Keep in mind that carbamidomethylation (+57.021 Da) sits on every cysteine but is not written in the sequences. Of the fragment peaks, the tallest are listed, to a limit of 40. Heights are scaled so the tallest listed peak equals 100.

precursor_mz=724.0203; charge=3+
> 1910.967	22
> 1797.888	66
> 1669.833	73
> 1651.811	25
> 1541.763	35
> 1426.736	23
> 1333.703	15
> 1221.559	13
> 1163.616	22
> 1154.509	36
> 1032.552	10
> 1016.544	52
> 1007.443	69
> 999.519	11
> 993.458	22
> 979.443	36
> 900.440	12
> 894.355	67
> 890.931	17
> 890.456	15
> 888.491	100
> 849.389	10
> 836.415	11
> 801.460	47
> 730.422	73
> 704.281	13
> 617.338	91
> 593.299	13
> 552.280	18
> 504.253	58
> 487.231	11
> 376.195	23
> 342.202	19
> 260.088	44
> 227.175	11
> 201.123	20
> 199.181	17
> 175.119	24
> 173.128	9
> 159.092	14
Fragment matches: y1 175.119, y3 376.195, y4 504.253, y5 617.338, y6 730.422, y7 801.460, y8 888.491, y9 1016.544, y10 1163.616, y13 1541.763, y14 1669.833, y15 1797.888, y16 1910.967, b3 260.088, b8 894.355, b9 1007.443, b10 1154.509, y4-17 487.231, y9-17 999.519, y14-18 1651.811, y15-17^2+ 890.931, a9 979.443, internal LL-28 199.181, internal LL 227.175
Leading candidate: SGDLQQDQIFQSALLQSNR plus a sodium ion in place of a proton (+21.982 Da), site not determined [0.90]
From protein: t-SNARE coiled-coil homology domain-containing protein (SMACR_07823, A0A8S8ZLB6)
Location: 208-226
Organism: Sordaria macrospora
Measured neutral mass: 2169.039 Da

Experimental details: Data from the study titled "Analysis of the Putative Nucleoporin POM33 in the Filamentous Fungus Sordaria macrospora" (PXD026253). Sampled organism(s): Sordaria macrospora. Conditions of this sample: material: mycelium; medium: biomalt maize medium (BMM), liquid; time: 3 days growth; extract: anti-TagRFP-T pulldown, in-gel tryptic digest. The proteins had been digested by trypsin. The instrument was Q Exactive HF. Processing: isotope clusters collapsed and converted to charge 1; other peaks left as measured.